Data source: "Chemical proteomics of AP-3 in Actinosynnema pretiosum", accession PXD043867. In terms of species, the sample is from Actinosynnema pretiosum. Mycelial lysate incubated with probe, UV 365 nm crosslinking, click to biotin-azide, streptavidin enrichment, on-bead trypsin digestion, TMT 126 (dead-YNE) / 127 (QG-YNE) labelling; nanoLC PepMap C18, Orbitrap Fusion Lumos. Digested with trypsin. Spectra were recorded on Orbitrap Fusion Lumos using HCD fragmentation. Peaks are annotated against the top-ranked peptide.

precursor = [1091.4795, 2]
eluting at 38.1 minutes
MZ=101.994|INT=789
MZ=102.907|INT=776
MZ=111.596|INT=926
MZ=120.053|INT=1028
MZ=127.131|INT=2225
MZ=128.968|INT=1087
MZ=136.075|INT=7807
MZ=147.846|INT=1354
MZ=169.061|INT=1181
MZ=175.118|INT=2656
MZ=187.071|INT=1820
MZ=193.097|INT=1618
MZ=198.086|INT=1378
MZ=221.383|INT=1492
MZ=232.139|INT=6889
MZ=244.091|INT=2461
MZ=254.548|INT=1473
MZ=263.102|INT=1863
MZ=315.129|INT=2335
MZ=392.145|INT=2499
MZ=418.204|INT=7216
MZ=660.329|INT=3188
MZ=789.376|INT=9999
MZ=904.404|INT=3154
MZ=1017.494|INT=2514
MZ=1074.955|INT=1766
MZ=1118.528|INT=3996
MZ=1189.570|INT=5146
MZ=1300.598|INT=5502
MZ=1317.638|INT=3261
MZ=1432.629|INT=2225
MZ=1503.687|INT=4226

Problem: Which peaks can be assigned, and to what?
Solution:
m/z 175.118: y1
m/z 232.139: y2
m/z 418.204: y4
m/z 660.329: y6
m/z 789.376: y7
m/z 904.404: y8
m/z 1017.494: y9
m/z 1118.528: y10
m/z 1189.570: y11
m/z 1317.638: y12
m/z 1432.629: y13
m/z 1503.687: y14
m/z 1300.598: y12-NH3
m/z 169.061: int GE-H2O
m/z 187.071: int GE
m/z 244.091: int DQ
m/z 315.129: int QAD
m/z 136.075: immonium Y

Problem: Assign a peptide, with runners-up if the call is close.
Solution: {"SGEGGYQADQATLDELEGEGR": 0.99}

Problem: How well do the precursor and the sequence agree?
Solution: That is an error of -0.6 ppm, since the calculated m/z is 1091.4802.

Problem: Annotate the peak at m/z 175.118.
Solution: At m/z 175.118 the ion is y1, which denotes the last residue (R), charge 1+.

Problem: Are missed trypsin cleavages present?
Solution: It has none.

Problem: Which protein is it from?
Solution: Phosphoribosylformylglycinamidine synthase subunit PurQ (purQ, A0AA45L284), residues 141 to 161.